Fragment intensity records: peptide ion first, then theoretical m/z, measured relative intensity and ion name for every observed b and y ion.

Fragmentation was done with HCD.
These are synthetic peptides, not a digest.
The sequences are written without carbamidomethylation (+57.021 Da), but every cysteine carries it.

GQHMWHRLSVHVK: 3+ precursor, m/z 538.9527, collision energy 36
147.113	100	y1
186.087	21	b2
246.181	47	y2
323.146	42	b3
383.240	6	y3
454.187	18	b4
488.296	8	y8^2+
567.275	35	b9^2+
581.336	31	y9^2+
616.809	23	b10^2+
646.856	35	y10^2+
685.338	26	b11^2+
715.385	32	y11^2+
1232.611	11	b10

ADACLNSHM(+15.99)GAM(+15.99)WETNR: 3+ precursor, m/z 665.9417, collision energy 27
187.071	34	b2
258.108	21	b3
390.210	18	y3
418.139	7	b4
519.252	21	y4
632.763	27	y10^2+
676.280	45	y11^2+
705.331	29	y5
733.301	100	y12^2+
789.843	94	y13^2+
852.367	8	y6
869.858	52	y14^2+
905.377	52	y15^2+
962.890	15	y16^2+
980.425	19	y8
1127.461	6	y9

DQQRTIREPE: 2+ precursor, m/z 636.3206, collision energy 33
148.060	4	y1
244.093	8	b2
245.113	25	y2
372.151	1	b3
374.156	1	y3
449.746	13	b7^2+
450.749	1	y7^2+
514.268	25	b8^2+
514.778	13	y8^2+
528.253	3	b4
530.257	5	y4
562.794	4	b9^2+
578.807	100	y9^2+
629.300	2	b5
643.341	4	y5
742.384	3	b6
744.389	8	y6

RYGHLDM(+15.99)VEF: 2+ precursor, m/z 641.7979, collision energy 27
166.086	12	y1
295.129	5	y2
314.172	1	b5^2+
320.172	2	b2
371.685	23	b6^2+
377.193	1	b3
445.203	100	b7^2+
494.737	51	b8^2+
514.252	12	b4
541.233	2	y4
559.258	78	b9^2+
627.336	16	b5
742.363	17	b6
889.398	12	b7
988.467	16	b8
1117.510	6	b9

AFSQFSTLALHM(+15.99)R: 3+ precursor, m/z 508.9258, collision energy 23
219.113	14	b2
306.145	3	b3
459.213	3	y3
472.753	5	y8^2+
546.287	20	y9^2+
610.316	11	y10^2+
643.334	3	y5
653.832	100	y11^2+
727.366	6	y12^2+
756.419	3	y6
857.466	3	y7

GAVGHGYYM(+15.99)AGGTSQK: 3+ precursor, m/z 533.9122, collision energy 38
129.066	17	b2
147.113	26	y1
228.134	5	b3
232.129	1	y4^2+
275.171	19	y2
285.156	2	b4
321.653	1	b7^2+
324.669	1	y7^2+
362.203	39	y3
398.187	2	y8^2+
403.185	6	b8^2+
422.215	15	b5
463.251	13	y4
476.703	4	b9^2+
479.236	18	b6
520.273	35	y5
577.294	100	y6
642.299	44	b7
648.331	92	y7
686.801	2	y13^2+
736.335	2	y14^2+
795.367	7	y8
805.363	59	b8
952.398	7	b9
958.430	2	y9
1080.457	1	b11
1178.515	3	y11

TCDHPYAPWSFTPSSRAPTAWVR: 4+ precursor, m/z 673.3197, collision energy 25
175.119	1	y1
262.086	1	b2
365.206	1	y6^2+
377.113	1	b3
387.647	1	b6^2+
409.891	14	y11^3+
423.166	4	b7^2+
443.574	6	y12^3+
460.267	1	y3
471.692	11	b8^2+
478.775	1	y8^2+
492.597	1	y13^3+
514.171	3	b4
522.291	1	y9^2+
564.732	6	b9^2+
565.807	2	y10^2+
608.248	9	b10^2+
611.224	1	b5
614.333	100	y11^2+
615.985	18	y16^3+
632.352	1	y5
639.664	1	y17^3+
664.857	31	y12^2+
681.782	3	b11^2+
726.369	1	y19^3+
732.306	8	b12^2+
738.391	27	y13^2+
774.288	2	b6
781.907	38	y14^2+
810.398	1	y21^3+
845.325	23	b7
863.741	1	y22^3+
874.947	8	y15^2+
923.473	3	y16^2+
942.377	1	b8
958.992	1	y17^2+
1089.050	1	y19^2+
1128.457	5	b9
1215.489	3	b10
1258.576	1	b22^2+
1362.557	1	b11
1463.605	1	b12

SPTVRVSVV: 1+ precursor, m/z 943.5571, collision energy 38
185.092	44	b2
286.140	70	b3
385.208	27	b4
541.309	100	b5
559.356	27	y5
640.378	10	b6
658.425	14	y6
727.410	20	b7
759.472	8	y7
826.478	33	b8
856.525	14	y8

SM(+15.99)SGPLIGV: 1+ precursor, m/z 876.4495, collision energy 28
175.108	1	y2
235.075	10	b2
288.192	10	y3
322.107	5	b3
379.128	14	b4
401.276	1	y4
476.181	6	b5
498.329	49	y5
555.350	13	y6
589.265	75	b6
642.382	13	y7
702.349	100	b7
759.371	10	b8
789.417	1	y8

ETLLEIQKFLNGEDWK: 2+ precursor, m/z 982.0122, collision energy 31
147.113	11	y1
231.098	29	b2
333.192	100	y2
344.182	58	b3
448.219	23	y3
457.266	27	b4
586.308	53	b5
634.283	27	y5
689.362	9	y11^2+
699.392	9	b6
748.326	38	y6
753.883	19	y12^2+
810.425	11	y13^2+
861.410	44	y7
1008.479	72	y8
1102.614	10	b9
1136.573	65	y9
1215.698	12	b10
1264.632	38	y10
1377.716	25	y11
1506.759	10	y12
1619.843	6	y13